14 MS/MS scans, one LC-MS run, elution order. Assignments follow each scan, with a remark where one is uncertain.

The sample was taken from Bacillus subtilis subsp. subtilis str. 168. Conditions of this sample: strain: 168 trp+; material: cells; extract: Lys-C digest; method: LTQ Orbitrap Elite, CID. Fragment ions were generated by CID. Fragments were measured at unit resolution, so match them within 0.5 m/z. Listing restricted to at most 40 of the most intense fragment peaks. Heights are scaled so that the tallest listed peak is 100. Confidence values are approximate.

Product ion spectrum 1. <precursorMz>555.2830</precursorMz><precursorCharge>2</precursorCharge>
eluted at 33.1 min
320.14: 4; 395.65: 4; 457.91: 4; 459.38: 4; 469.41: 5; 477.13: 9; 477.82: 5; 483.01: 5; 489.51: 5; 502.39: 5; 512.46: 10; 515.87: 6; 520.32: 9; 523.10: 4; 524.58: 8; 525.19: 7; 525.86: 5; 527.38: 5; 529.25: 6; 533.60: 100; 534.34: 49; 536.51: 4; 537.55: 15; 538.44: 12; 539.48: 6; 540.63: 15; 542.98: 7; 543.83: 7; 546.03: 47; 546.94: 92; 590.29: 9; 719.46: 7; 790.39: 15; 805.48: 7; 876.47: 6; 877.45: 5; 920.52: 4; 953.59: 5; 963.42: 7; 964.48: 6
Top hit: (+43.01)-LYAEREASK 85%
Backbone bonds with an ion: 7 of 8 | Species: Bacillus subtilis | Observed mass: 1108.551 Da
Annotated peaks:
ion	m/z
b2	320.14
y8 2+	477.13
b4-H2O	502.39
b4	520.32
prec-H2O 2+	546.03
y5	590.29
y6	719.46
y7	790.39
b6	805.48
b7	876.47
y8	953.59
b8	963.42

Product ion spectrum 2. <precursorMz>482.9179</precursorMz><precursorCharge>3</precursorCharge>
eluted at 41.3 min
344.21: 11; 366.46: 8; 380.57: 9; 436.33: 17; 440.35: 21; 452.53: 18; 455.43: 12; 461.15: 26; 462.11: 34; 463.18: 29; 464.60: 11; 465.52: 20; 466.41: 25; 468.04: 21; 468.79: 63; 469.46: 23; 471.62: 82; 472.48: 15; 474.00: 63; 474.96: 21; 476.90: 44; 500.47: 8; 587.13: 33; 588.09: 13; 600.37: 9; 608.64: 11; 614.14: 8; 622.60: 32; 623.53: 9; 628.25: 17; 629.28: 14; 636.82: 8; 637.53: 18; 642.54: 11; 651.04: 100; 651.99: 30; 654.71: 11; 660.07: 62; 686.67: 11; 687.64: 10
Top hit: (+43.01)-MARNWGSRVAAGK 75%
Observed mass: 1445.732 Da
Annotated peaks:
ion	m/z
y9 2+	466.41
prec-H2O 3+	476.90
b10 2+	587.13
b11 2+	622.60
y12 2+	636.82
b12 2+	651.04

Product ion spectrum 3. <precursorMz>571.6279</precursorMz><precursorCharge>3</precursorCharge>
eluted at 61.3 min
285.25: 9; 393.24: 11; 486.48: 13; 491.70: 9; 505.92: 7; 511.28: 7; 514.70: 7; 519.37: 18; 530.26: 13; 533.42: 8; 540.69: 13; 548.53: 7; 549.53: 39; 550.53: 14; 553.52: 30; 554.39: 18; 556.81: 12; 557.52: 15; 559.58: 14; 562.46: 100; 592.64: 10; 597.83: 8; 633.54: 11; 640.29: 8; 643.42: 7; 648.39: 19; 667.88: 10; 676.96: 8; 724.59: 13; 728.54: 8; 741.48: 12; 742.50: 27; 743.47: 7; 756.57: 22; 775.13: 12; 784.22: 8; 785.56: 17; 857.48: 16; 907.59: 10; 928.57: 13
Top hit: (+43.01)-TNRDIVWHEASITK 80%
Observed mass: 1711.862 Da
Annotated peaks:
ion	m/z
y7 2+	393.24
y8 2+	486.48
y5	519.37
b4	530.26
b8 2+	533.42
y10 2+	592.64
b9 2+	597.83
b10 2+	633.54
b5	643.42
y6	648.39
b11-H2O 2+	667.88
b11 2+	676.96
b6	742.50
b6 13C	743.47
b13-H2O 2+	775.13
b13 2+	784.22
b7	928.57

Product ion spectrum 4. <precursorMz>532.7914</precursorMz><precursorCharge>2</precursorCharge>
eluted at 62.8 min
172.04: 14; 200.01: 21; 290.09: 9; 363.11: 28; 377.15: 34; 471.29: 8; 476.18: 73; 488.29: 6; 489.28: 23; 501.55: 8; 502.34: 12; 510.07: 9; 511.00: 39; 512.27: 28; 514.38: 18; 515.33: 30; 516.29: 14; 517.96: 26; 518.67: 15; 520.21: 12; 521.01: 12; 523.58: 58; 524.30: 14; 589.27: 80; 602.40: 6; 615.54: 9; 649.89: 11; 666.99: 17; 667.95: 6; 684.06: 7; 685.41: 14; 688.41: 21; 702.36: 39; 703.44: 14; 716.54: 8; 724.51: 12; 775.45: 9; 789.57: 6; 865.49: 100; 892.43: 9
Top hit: (+57.02)-AAYILVSDR 70%
Observed mass: 1063.568 Da
Annotated peaks:
ion	m/z
a2	172.04
b2	200.01
y2	290.09
b3	363.11
y3	377.15
y4	476.18
prec-H2O 2+	523.58
y5	589.27
b6	688.41
y6	702.36
y6 13C	703.44
b7	775.45
y7	865.49

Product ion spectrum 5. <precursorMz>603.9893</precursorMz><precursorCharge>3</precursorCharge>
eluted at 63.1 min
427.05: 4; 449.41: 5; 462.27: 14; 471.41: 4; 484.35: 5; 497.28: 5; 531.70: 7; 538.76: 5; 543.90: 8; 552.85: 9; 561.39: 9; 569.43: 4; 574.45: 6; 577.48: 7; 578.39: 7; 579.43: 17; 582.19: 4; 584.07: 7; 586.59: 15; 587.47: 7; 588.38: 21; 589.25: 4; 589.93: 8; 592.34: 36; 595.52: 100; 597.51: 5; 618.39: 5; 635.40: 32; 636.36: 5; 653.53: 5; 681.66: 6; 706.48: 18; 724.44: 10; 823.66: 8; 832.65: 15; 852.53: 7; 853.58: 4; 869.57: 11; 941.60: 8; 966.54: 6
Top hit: RTILIGGTEYAGEMK(+43.01)K 90%
Backbone bonds with an ion: 8 of 15 | Species: Bacillus subtilis | Observed mass: 1808.946 Da
Annotated peaks:
ion	m/z
y3	449.41
b9-H2O 2+	462.27
b9 2+	471.41
b4	484.35
b10 2+	552.85
y4-NH3	561.39
y4	578.39
b11 2+	588.38
b5	597.51
y5-NH3	618.39
y5	635.40
y5 13C	636.36
y6	706.48
b15-H2O 2+	823.66
b15 2+	832.65
y7	869.57
b9	941.60

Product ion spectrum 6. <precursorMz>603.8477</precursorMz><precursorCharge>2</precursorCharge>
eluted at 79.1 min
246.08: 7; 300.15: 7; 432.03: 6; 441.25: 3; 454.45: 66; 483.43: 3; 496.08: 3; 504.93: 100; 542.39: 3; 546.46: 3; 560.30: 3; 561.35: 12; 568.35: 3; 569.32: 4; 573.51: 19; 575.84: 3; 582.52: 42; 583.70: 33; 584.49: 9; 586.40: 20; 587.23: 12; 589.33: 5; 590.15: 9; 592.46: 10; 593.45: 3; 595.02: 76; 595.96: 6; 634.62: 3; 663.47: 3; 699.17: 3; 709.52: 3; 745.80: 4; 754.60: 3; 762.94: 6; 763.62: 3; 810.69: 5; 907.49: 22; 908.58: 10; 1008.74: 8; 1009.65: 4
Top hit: VVTPK(+43.01)PFTFK 70% / VVTPKPFTFK(+43.01) 15%
Species: Bacillus subtilis | Observed mass: 1205.681 Da
Annotated peaks (best match):
ion	m/z
b3	300.15
y7 2+	454.45
y8 2+	504.93
y4	542.39
b5	568.35
prec-H2O 2+	595.02
y6	810.69
y7	907.49
y7 13C	908.58
y8	1008.74
y8 13C	1009.65

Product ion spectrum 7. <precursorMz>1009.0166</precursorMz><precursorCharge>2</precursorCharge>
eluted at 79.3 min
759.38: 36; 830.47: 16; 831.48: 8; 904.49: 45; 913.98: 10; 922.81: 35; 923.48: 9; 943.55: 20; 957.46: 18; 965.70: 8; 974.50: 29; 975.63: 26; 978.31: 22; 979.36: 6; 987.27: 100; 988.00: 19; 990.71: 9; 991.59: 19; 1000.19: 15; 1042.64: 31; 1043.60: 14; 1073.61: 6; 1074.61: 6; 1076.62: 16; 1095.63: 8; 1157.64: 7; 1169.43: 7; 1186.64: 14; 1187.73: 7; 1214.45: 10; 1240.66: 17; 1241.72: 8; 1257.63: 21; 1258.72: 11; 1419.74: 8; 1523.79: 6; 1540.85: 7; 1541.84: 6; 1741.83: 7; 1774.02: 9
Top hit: VNVATIDGK(+43.01)TAPEYDGVPK 25% / (+43.01)-VNVATIDGKTAPEYDGVPK 15%
Observed mass: 2016.019 Da
Annotated peaks (best match):
ion	m/z
y8	904.49
b9-H2O	923.48
y9-H2O	957.46
prec-H2O 2+	1000.19
b10	1042.64
b10 13C	1043.60
y10	1076.62
b11-H2O	1095.63
y13	1419.74
b17	1774.02

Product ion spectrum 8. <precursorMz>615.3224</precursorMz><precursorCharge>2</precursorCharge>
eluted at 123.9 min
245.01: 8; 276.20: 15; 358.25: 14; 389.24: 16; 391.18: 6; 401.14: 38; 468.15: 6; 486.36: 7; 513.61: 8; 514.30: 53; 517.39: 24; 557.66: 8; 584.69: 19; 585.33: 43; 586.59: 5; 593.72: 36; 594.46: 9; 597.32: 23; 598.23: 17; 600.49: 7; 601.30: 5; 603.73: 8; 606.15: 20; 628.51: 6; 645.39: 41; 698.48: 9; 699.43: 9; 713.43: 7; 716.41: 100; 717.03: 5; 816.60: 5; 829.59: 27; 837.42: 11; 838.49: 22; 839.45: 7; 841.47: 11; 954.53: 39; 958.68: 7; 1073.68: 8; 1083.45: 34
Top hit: (+43.01)-LDEIAQQIEK 90%
Backbone bonds with an ion: 9 of 9 | Species: Bacillus subtilis | Observed mass: 1228.630 Da
Annotated peaks:
ion	m/z
y2	276.20
y3	389.24
b3	401.14
a4	486.36
b4	514.30
y4	517.39
b5	585.33
prec-H2O 2+	606.15
y5-NH3	628.51
y5	645.39
y6-H2O	698.48
y6-NH3	699.43
b6	713.43
y6	716.41
y7	829.59
b7	841.47
b8	954.53
y8	958.68
y9	1073.68
b9	1083.45

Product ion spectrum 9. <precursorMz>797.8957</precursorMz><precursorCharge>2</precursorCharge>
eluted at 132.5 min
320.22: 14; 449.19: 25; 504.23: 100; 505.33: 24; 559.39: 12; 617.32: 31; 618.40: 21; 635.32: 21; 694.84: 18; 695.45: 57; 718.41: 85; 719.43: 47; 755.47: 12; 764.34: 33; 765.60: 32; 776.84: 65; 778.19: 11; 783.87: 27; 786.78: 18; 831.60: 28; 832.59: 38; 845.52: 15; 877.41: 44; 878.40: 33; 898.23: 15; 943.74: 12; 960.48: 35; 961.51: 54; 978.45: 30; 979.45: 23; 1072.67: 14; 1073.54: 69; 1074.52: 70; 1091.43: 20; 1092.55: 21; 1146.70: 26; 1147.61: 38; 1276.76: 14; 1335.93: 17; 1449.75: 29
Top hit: (+43.01)-YLEGEEITIDELK 90%
Backbone bonds with an ion: 8 of 12 | Species: Bacillus subtilis | Observed mass: 1593.777 Da
Annotated peaks:
ion	m/z
b2	320.22
b3	449.19
y4	504.23
y4 13C	505.33
y5	617.32
b5	635.32
y12 2+	694.84
y6	718.41
y6 13C	719.43
b6	764.34
y7	831.60
b7	877.41
y8	960.48
b8	978.45
b8 13C	979.45
b9-H2O	1073.54
b9	1091.43
y10	1146.70

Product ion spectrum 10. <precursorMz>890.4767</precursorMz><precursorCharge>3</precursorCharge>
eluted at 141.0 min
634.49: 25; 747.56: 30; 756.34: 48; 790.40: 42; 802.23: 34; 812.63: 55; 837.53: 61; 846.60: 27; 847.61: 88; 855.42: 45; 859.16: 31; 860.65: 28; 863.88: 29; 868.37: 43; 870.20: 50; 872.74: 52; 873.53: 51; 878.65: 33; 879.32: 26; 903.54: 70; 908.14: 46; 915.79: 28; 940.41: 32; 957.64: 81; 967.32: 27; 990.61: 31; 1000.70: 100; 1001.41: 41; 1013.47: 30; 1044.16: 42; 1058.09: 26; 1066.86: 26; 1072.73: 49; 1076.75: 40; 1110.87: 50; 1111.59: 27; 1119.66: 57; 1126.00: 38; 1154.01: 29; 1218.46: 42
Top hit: (+43.01)-KTEAALVFQSGFTTNQGVLSSILSK 35%
Observed mass: 2668.408 Da
Annotated peaks:
ion	m/z
y6	634.49
y7	747.56
b7	756.34
y8	846.60
y9 or b8	903.54
y18 2+	957.64
b9-H2O or y10-H2O	1013.47

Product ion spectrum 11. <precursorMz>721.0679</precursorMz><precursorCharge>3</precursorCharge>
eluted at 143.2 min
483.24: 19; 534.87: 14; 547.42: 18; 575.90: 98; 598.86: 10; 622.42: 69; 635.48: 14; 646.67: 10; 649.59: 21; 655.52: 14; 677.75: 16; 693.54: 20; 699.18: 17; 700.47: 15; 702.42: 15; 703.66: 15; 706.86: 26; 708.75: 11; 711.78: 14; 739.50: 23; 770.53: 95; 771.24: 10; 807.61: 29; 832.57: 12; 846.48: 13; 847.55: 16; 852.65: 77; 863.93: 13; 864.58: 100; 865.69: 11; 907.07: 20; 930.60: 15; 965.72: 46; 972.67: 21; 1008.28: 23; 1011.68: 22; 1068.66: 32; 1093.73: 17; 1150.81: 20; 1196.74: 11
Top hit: (+43.01)-LQNARIIIQGFGNAGSFLAK 75%
Observed mass: 2160.182 Da
Annotated peaks:
ion	m/z
y11 2+	534.87
y5-H2O or b9 2+	547.42
b10 2+	575.90
y12 2+	598.86
y6	622.42
b11 2+	649.59
y13 2+	655.52
y7	693.54
b6	739.50
b14 2+	770.53
y8	807.61
y16 2+ or y9-H2O	846.48
y9-NH3	847.55
b7	852.65
y9	864.58
y9 13C	865.69
b17-H2O 2+	907.07
b8	965.72
b18 2+	972.67
b19 2+	1008.28
y10	1011.68
y11	1068.66
b9	1093.73
b10	1150.81
y12	1196.74

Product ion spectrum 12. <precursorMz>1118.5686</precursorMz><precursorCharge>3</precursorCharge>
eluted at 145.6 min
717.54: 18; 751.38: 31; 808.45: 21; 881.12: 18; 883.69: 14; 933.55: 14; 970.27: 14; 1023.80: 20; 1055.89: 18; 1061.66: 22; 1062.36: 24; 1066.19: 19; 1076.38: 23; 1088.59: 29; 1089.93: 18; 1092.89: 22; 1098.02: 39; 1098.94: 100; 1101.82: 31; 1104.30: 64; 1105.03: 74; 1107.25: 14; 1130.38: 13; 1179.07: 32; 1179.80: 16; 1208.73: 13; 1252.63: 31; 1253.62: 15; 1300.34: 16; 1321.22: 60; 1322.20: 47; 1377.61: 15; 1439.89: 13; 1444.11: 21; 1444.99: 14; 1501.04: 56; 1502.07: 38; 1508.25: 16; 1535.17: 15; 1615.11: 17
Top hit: unknown
Observed mass: 3352.684 Da

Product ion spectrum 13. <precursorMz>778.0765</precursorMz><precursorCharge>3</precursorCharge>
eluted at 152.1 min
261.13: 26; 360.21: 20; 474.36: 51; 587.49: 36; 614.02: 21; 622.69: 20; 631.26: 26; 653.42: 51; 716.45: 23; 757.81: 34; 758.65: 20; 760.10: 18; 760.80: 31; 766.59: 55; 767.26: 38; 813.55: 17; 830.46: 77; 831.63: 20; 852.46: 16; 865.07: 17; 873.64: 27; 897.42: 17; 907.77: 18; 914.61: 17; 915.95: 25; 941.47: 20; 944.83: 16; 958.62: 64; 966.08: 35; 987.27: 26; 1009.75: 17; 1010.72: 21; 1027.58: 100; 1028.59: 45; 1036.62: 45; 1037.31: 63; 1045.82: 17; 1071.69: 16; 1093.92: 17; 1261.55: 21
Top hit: GSEEVQK(+43.01)LISFLQNELNVNK 90%
Backbone bonds with an ion: 14 of 19 | Species: Bacillus subtilis | Observed mass: 2331.208 Da
Annotated peaks:
ion	m/z
y2	261.13
y3	360.21
y4	474.36
y5	587.49
b11 2+	631.26
y11 2+	653.42
y6	716.45
y13 2+	766.59
y7-NH3	813.55
y7	830.46
y7 13C	831.63
y14 2+	852.46
b15 2+	873.64
b8-NH3	897.42
b8	914.61
y15 2+	915.95
y8-NH3	941.47
y8	958.62
b17 2+	987.27
b9	1027.58
b9 13C	1028.59
b18 2+	1036.62
y9	1071.69
b19 2+	1093.92
b11	1261.55

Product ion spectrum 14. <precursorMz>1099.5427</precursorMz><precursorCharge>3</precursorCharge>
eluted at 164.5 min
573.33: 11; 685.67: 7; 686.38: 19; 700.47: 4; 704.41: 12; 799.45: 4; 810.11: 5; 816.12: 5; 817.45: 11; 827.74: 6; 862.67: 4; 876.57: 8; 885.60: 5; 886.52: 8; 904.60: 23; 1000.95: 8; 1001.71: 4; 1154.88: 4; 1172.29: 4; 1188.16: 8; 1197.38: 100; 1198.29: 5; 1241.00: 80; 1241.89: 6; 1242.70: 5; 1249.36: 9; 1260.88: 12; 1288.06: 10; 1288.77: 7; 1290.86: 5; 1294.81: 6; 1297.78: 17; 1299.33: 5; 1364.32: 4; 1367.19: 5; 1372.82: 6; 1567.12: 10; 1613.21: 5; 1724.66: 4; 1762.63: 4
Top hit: (+43.01)-LFWTLLSPNGGGEPTGALAEEINSVFGSFDK 40%
Observed mass: 3295.606 Da
Annotated peaks:
ion	m/z
b4-H2O	573.33
y12 2+ or b5-H2O	686.38
y6	700.47
b5	704.41
y7	799.45
b6	817.45
b17-H2O 2+	862.67
a7	876.57
b7	904.60
y24-H2O 2+	1188.16
y24 2+	1197.38
y25 2+	1241.00
y26-H2O 2+	1288.06
b25 2+	1299.33
b26 2+	1372.82
b30-H2O 2+	1567.12